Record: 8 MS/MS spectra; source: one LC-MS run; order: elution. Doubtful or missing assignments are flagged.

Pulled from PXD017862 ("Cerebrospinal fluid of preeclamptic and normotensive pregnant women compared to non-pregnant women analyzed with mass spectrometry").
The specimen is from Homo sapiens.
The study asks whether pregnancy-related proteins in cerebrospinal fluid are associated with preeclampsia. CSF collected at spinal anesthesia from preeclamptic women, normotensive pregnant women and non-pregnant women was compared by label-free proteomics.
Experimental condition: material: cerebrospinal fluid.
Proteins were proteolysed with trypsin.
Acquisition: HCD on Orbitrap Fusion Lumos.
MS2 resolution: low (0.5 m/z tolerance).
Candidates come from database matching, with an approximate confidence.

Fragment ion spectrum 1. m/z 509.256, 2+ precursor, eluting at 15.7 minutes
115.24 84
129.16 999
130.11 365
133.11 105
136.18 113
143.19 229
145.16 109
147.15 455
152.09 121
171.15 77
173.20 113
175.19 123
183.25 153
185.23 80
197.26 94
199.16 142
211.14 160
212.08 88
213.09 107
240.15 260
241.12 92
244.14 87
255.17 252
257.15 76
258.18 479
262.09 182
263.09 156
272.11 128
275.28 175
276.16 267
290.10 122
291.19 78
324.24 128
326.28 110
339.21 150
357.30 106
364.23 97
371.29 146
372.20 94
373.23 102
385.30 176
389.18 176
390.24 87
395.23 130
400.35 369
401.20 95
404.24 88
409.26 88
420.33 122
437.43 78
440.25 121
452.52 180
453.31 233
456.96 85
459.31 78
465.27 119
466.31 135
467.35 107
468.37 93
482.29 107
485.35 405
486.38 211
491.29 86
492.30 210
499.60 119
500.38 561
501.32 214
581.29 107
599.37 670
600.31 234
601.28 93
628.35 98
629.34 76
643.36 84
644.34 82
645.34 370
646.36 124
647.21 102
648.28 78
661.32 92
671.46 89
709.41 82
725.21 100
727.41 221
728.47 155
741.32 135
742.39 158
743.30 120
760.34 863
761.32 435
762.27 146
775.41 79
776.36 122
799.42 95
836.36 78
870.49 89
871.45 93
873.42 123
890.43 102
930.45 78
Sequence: SGIN(+0.98)C(+57.02)PIQK
Estimated probability: 90%
Other candidates: SGINC(+57.02)PIQ(+0.98)K (10%)
The site of the modification is ambiguous.
Chemical formula: C42H72N12O15S
Peak labels, assuming the first:
- y1-H2O, 129.16
- y6, 760.34
- precursor-H2O^2+, 500.38
- b3, 258.18
- y1, 147.15
- y6 13C, 761.32
- y4, 485.35
- y5, 645.34
- b3-H2O, 240.15
- y2, 275.28
- y3-NH3, 371.29
- y5 13C, 646.36
- y7, 873.42
- b2, 145.16
- b4, 373.23
- y5-NH3, 628.35
- b8, 871.45
- y8, 930.45
- y7^2+, 437.43
- y2-H2O, 257.15

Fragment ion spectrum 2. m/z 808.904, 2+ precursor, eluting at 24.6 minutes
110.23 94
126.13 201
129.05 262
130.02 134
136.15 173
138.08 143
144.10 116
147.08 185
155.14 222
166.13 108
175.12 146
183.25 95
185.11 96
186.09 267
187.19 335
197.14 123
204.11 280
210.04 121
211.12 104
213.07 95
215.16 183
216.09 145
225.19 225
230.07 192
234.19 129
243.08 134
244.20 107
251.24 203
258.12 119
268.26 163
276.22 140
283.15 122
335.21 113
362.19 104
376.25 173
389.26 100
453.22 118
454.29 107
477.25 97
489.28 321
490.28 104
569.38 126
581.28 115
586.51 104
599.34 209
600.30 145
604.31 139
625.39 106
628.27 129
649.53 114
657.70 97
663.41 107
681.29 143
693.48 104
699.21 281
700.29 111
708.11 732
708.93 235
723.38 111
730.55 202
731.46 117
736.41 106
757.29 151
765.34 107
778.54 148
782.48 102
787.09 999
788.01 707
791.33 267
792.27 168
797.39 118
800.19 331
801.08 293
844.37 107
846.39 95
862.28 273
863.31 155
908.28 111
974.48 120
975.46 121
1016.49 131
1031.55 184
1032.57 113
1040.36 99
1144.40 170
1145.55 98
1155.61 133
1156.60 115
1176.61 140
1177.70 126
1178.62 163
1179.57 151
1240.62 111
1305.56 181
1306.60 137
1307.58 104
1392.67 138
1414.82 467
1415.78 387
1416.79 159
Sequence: no confident match

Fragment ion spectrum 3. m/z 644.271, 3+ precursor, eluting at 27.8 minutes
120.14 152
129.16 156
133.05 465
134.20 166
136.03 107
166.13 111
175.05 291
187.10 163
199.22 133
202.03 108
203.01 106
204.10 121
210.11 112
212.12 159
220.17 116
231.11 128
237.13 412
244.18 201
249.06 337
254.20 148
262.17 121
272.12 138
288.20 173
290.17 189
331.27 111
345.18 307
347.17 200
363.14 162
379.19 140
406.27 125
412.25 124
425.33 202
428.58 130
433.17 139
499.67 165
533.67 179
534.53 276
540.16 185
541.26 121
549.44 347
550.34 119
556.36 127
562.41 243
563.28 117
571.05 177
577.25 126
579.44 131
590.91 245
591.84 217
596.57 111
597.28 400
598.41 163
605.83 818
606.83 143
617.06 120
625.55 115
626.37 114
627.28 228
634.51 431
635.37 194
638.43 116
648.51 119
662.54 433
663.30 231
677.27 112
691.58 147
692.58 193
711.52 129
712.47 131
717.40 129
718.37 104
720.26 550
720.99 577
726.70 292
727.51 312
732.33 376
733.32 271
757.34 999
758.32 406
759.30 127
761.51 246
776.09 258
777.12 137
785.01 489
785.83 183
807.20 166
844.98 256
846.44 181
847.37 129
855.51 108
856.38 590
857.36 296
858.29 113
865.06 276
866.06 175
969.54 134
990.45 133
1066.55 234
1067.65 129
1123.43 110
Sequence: DSC(+57.02)Q(+0.98)GDSGGPLVC(+57.02)GDHLR
Estimated probability: 90%
Other candidates: none found
Chemical formula: C75H119N25O31S2
Peak labels:
- y6, 757.34
- y7, 856.38
- y14^2+, 720.26
- y15^2+, 785.01
- y12^2+, 634.51
- y6 13C, 758.32
- y5, 597.28
- y7 13C, 857.36
- y1, 175.05
- y16^2+, 865.06
- y11^2+, 590.91
- y10^2+, 562.41
- y9, 1066.55
- y3, 425.33
- y9^2+, 533.67
- y2, 288.20
- y5 13C, 598.41
- b3, 363.14
- b9^2+, 433.17
- y8, 969.54
- y9 13C, 1067.65

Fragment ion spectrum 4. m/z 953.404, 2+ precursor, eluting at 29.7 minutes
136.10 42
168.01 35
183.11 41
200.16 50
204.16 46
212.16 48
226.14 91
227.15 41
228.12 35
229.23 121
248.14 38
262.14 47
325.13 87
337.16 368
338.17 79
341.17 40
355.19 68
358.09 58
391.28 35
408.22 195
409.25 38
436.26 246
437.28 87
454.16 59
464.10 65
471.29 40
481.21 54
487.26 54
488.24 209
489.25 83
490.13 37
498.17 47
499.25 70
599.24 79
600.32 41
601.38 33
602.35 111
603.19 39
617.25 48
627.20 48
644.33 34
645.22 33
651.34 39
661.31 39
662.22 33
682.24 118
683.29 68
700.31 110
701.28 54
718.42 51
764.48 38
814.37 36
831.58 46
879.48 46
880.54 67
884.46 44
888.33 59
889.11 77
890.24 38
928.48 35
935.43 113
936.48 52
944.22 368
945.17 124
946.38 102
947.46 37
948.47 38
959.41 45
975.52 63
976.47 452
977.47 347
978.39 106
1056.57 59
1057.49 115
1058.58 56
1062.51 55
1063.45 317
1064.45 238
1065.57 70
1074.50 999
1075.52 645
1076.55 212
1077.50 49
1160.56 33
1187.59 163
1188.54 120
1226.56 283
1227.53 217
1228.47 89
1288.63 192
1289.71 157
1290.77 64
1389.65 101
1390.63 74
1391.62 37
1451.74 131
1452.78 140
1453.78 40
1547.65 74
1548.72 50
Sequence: NNEGTYYSPNYNPQ(+0.98)SR picked at isotope +1
Estimated probability: 65%
Other candidates: NNEGTYYSPN(+0.98)YNPQSR picked at isotope +1 (10%); NNEGTYYSPN(+0.98)YNPQ(+0.98)SR (10%); anything else (15%)
A deamidated peptide is hard to tell from a heavier isotope of the unmodified one.
Peak labels, assuming the first:
- y8, 976.47
- precursor-H2O^2+, 944.22
- y8 13C, 977.47
- y9, 1063.45
- y10, 1226.56
- y9 13C, 1064.45
- y10 13C, 1227.53
- y4, 488.24
- b2, 229.23
- y5, 602.35
- y11, 1389.65
- y4 13C, 489.25
- y13, 1547.65
- y11 13C, 1390.63
- b5-NH3, 499.25
- b3, 358.09
- y13 13C, 1548.72
- b2-NH3, 212.16
- y2, 262.14
- b5-H2O, 498.17
- y7, 879.48
- y8-NH3, 959.41
- imm. Y, 136.10
- b3-NH3, 341.17
- y4-NH3, 471.29
- y5 13C, 603.19
- a6, 651.34
- b6-H2O, 661.31
- a7, 814.37
- y3, 391.28

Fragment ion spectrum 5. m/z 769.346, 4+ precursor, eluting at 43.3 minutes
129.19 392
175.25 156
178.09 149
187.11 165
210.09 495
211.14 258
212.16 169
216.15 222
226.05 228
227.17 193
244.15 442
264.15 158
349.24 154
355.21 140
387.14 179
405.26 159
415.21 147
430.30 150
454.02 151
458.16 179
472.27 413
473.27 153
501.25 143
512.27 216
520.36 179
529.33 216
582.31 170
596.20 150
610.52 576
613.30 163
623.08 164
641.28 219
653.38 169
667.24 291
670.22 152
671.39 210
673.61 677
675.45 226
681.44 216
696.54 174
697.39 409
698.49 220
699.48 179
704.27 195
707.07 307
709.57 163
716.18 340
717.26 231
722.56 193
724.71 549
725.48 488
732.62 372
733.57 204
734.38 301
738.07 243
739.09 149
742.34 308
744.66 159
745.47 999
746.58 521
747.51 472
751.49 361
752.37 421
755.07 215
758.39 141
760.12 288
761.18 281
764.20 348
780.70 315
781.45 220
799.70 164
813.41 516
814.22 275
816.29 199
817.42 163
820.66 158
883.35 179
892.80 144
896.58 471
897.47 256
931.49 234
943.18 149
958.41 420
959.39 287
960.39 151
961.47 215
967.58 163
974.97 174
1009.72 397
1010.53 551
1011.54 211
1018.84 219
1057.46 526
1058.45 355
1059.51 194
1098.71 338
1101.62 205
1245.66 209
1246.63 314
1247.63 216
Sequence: KLYDYC(+57.02)DVPQC(+57.02)AAPSFDC(+57.02)GKPQ(+0.98)VEPK picked at isotope +1
Estimated probability: 60%
Other candidates: KLYDYC(+57.02)DVPQ(+0.98)C(+57.02)AAPSFDC(+57.02)GKPQ(+0.98)VEPK (25%); anything else (15%)
A deamidated peptide is hard to tell from a heavier isotope of the unmodified one.
Peak labels, assuming the first:
- y13^2+, 745.47
- b8, 1057.46
- y16^2+, 896.58
- y2, 244.15
- b7 or b16^2+, 958.41
- y4, 472.27
- y1-H2O, 129.19
- y14^2+, 780.70
- b8^2+, 529.33
- y15^2+, 816.29
- b4, 520.36
- y8, 883.35
- b3, 405.26
- y4 13C, 473.27
- y3-H2O, 355.21

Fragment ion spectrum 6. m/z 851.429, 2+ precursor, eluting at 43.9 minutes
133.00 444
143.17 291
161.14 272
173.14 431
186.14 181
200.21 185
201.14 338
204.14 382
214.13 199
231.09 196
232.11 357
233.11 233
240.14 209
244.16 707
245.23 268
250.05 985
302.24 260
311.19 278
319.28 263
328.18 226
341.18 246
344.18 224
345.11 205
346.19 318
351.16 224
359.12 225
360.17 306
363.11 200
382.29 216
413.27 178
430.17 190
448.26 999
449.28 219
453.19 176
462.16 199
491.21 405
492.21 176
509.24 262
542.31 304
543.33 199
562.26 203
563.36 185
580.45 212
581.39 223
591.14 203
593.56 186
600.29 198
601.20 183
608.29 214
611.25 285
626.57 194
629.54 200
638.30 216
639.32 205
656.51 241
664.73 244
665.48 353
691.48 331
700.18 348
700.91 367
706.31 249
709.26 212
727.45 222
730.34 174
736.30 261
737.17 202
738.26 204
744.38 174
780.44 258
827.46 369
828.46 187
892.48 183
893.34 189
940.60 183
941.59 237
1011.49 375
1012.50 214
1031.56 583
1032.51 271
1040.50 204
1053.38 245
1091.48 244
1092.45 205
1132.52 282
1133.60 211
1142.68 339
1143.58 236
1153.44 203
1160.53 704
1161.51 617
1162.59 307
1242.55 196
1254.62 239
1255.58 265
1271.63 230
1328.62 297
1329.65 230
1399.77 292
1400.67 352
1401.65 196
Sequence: SLTEEMALREPAAAAAA
Estimated probability: 99%
Other candidates: none found
Chemical formula: C71H120N20O26S
Peak labels:
- b10, 1160.53
- b10 13C, 1161.51
- b9, 1031.56
- a2, 173.14
- y11, 1011.49
- y9, 827.46
- y14^2+, 700.91
- y3, 232.11
- y14, 1400.67
- y12, 1142.68
- b2, 201.14
- b6 or b13-H2O^2+, 691.48
- y7, 542.31
- b12, 1328.62
- b13, 1399.77
- y2, 161.14
- b9 13C, 1032.51
- b3, 302.24
- y13-NH3, 1254.62
- y13, 1271.63
- b12 13C, 1329.65
- y11 13C, 1012.50
- y3-H2O, 214.13
- y14 13C, 1401.65
- y9 13C, 828.46
- y10, 940.60
- b4-H2O, 413.27
- b7-H2O, 744.38

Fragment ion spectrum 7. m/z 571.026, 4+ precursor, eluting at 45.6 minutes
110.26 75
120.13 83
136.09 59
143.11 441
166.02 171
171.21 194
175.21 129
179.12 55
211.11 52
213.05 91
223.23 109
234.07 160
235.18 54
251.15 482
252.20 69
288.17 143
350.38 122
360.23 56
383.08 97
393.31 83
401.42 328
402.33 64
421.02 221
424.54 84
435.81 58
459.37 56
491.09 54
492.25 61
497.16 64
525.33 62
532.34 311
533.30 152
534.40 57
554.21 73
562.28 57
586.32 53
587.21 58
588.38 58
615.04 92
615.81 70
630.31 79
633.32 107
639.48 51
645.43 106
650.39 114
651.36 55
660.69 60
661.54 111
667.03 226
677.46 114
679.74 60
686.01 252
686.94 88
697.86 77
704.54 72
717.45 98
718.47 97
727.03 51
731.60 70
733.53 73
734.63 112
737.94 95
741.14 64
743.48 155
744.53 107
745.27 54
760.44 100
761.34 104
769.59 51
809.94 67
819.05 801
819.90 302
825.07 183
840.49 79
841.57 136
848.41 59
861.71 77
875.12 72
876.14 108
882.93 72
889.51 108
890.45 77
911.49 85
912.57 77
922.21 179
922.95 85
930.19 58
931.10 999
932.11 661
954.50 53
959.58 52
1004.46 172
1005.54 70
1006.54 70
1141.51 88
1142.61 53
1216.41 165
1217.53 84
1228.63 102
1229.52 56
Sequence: AVIHPDYDAASHDQ(+0.98)DIMLLR
Estimated probability: 90%
Other candidates: none found
Chemical formula: C99H153N27O33S
Peak labels:
- y16^2+, 931.10
- b15^2+, 819.05
- a2, 143.11
- y3, 401.42
- y4, 532.34
- y12^2+, 686.01
- y17^3+, 667.03
- b2, 171.21
- y14^2+, 825.07
- y8, 1004.46
- y13^2+ or y6-NH3, 743.48
- y2, 288.17
- y1, 175.21
- y11^2+, 650.39
- y7, 889.51
- b6, 633.32
- y5, 645.43
- b14^2+, 761.34
- y10, 1228.63
- y6, 760.44
- y10^2+, 615.04
- y9, 1141.51
- b8, 911.49
- a4, 393.31
- y7 13C, 890.45
- imm. H, 110.26
- y8 13C, 1005.54
- y3 13C, 402.33
- imm. Y, 136.09
- y10 13C, 1229.52
- y9 13C, 1142.61
- b12^2+, 639.48

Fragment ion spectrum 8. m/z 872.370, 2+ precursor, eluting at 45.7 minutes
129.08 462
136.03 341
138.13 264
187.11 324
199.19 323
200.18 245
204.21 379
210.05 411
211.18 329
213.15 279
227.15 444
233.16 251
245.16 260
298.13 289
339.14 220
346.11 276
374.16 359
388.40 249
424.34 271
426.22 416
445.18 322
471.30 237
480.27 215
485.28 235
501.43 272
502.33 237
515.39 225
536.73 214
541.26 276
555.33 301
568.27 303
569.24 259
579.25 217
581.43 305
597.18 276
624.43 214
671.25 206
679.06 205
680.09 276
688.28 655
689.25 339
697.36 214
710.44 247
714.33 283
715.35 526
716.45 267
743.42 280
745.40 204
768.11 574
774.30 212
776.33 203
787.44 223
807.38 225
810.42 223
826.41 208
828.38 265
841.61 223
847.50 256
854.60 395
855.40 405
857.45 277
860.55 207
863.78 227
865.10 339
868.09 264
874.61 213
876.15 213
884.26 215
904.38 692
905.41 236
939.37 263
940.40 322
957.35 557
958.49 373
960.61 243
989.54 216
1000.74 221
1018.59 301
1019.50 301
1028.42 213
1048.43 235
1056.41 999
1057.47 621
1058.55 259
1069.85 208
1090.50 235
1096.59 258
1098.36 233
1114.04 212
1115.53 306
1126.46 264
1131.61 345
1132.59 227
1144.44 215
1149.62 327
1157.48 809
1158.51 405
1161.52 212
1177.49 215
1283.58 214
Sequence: EGDHEFLEVPEAQED
Estimated probability: 99%
Other candidates: none found
Chemical formula: C74H106N18O31
Peak labels:
- b9, 1056.41
- y6, 688.28
- b9 13C, 1057.47
- b8, 957.35
- b6, 715.35
- b8 13C, 958.49
- y6 13C, 689.25
- b2, 187.11
- b5, 568.27
- b6 13C, 716.45
- b7, 828.38
- b8-H2O, 939.37
- b7-H2O, 810.42
- y7, 787.44
- b6-H2O, 697.36
- a9, 1028.42
- y6-NH3, 671.25